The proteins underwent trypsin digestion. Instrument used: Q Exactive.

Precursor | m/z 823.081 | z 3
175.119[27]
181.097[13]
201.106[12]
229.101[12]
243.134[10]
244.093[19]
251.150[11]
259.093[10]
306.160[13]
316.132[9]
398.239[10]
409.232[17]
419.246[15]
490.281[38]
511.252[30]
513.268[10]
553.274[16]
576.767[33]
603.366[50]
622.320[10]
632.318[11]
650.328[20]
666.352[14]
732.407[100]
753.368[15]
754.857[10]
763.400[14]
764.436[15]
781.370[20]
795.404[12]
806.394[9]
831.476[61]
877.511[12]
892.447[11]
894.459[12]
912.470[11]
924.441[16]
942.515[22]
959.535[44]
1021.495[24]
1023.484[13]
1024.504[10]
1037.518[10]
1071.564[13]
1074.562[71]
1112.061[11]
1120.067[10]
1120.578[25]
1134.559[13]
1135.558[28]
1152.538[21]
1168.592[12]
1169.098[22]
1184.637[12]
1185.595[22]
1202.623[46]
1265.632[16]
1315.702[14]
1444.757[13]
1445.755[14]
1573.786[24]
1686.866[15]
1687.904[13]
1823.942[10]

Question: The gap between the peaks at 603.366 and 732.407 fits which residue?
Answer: Subtraction gives 129.041, which matches the residue mass of glutamate (E) (129.043).

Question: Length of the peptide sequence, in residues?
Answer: The peptide is 22 residues long.

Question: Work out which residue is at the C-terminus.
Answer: Arginine, i.e. R.

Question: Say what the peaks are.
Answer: 175.119 = y1; 201.106 = a2; 229.101 = b2; 243.134 = int IE; 244.093 = int QD; 251.150 = int IH; 259.093 = int EE; 306.160 = y2; 316.132 = b3; 419.246 = y3; 490.281 = y4; 513.268 = int PSGGTI; 576.767 = b11(2+); 603.366 = y5; 732.407 = y6; 753.368 = a8; 754.857 = b14(2+); 781.370 = b8; 831.476 = y7; 894.459 = b9; 912.470 = y15(2+); 942.515 = y8-17; 959.535 = y8; 1023.484 = b10; 1074.562 = y9; 1120.067 = y20(2+); 1120.578 = y20(2+) M+1; 1152.538 = b11; 1168.592 = y21(2+); 1169.098 = y21(2+) M+1; 1185.595 = y10-17; 1202.623 = y10; 1265.632 = b12; 1315.702 = y11; 1444.757 = y12; 1445.755 = y12 M+1; 1573.786 = y13; 1686.866 = y14; 1823.942 = y15

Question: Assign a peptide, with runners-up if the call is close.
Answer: MPSGGTIHIEEIQDQVELALMR
Conf.: 99%